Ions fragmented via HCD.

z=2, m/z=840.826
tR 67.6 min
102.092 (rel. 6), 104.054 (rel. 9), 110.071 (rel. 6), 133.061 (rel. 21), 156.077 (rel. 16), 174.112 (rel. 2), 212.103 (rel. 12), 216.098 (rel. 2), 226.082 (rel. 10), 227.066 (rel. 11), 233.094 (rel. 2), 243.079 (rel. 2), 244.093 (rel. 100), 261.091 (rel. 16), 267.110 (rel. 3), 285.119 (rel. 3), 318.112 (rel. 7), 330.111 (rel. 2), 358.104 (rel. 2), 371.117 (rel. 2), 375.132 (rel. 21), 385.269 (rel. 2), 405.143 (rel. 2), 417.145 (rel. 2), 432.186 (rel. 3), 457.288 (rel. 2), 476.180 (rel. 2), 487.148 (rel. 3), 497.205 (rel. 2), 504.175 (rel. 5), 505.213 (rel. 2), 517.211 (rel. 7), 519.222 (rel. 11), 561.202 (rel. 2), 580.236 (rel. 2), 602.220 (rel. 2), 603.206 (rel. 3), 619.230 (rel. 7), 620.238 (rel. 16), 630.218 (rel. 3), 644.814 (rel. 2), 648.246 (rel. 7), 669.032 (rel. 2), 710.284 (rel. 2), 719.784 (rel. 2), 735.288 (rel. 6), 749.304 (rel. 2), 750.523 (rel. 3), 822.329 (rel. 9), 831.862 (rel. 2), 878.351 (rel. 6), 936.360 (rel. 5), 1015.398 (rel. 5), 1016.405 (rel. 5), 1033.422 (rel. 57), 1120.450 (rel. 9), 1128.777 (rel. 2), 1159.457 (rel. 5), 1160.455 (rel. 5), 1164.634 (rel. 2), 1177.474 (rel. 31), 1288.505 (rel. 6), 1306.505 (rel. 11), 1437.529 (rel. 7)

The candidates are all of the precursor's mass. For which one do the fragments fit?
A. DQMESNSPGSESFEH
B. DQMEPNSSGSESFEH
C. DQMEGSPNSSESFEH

C, namely DQMEGSPNSSESFEH. Tally of matched b and y ions: 10 for A, 10 for B and 16 for C.

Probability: 0.99
Fragment matches: {"156.077": "y1", "285.119": "y2", "432.186": "y3", "519.222": "y4", "735.288": "y6", "822.329": "y7", "936.360": "y8", "1033.422": "y9", "517.211": "y9²⁺", "1120.450": "y10", "1177.474": "y11", "1306.505": "y12", "244.093": "b2", "375.132": "b3", "504.175": "b4", "561.202": "b5", "267.110": "y2-H2O", "1016.405": "y9-NH3", "1159.457": "y11-H2O", "1160.455": "y11-NH3", "580.236": "y11-H2O²⁺", "1288.505": "y12-H2O", "710.284": "y13-H2O²⁺", "226.082": "b2-H2O", "227.066": "b2-NH3", "358.104": "b3-NH3", "487.148": "b4-NH3", "630.218": "b6-H2O", "216.098": "a2", "476.180": "a4", "212.103": "internal-PN", "233.094": "internal-ME-CO", "243.079": "internal-ME-H2O", "261.091": "internal-ME", "318.112": "internal-MEG", "405.143": "internal-MEGS", "104.054": "Imm-M", "110.071": "Imm-H"}